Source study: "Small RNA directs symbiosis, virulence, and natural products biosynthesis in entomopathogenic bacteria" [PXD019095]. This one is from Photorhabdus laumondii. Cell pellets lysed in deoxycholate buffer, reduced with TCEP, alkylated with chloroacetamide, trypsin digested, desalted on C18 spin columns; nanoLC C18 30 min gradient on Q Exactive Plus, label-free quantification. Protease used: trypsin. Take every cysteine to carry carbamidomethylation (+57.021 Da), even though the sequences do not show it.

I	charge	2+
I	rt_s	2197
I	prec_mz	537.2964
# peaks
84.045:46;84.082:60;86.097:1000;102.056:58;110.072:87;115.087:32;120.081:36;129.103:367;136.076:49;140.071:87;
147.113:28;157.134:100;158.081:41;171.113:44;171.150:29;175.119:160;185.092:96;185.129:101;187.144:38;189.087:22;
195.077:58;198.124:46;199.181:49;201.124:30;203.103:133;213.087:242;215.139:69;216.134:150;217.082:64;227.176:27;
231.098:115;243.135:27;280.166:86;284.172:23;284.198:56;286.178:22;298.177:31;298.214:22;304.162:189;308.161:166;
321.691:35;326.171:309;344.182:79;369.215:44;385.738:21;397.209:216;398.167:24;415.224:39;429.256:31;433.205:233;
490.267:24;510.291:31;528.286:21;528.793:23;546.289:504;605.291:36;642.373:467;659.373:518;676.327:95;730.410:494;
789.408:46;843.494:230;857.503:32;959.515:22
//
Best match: ETLALIEER
Estimated confidence: almost certain, 99%
PTMs: none
Error: +1.7 ppm
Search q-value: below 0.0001
Source protein: Arsenate reductase (arsC, A0A6L9JIQ8)
Residues: 17-25
Organism: Photorhabdus laumondii
Precursor neutral mass: 1072.578 Da
Residues whose order the peaks leave open: E1-T2
Annotated peaks: immonium E-18 at 84.045, immonium L/I at 86.097, a1 at 102.056, int LA-28 at 157.134, y1 at 175.119, int LA at 185.129, int TL-28 at 187.144, int LI-28 at 199.181, a2 at 203.103, b2-18 at 213.087, int TL at 215.139, int LI at 227.176, b2 at 231.098, int IE at 243.135, int TLA at 286.178, int LAL at 298.214, y2 at 304.162, b3-18 at 326.171, b3 at 344.182, b4-18 at 397.209, y3 at 433.205, b5-18 at 510.291, y4-18 at 528.286, y4 at 546.289, y5 at 659.373, y6 at 730.410, y7 at 843.494
Another precursor seems to contribute: LGLIADDTVR/2 at m/z 536.80, with b2 at 171.113, b3 at 284.198, y4 at 490.267, y5 at 605.291, y6 at 676.327, y7 at 789.408, y9 at 959.515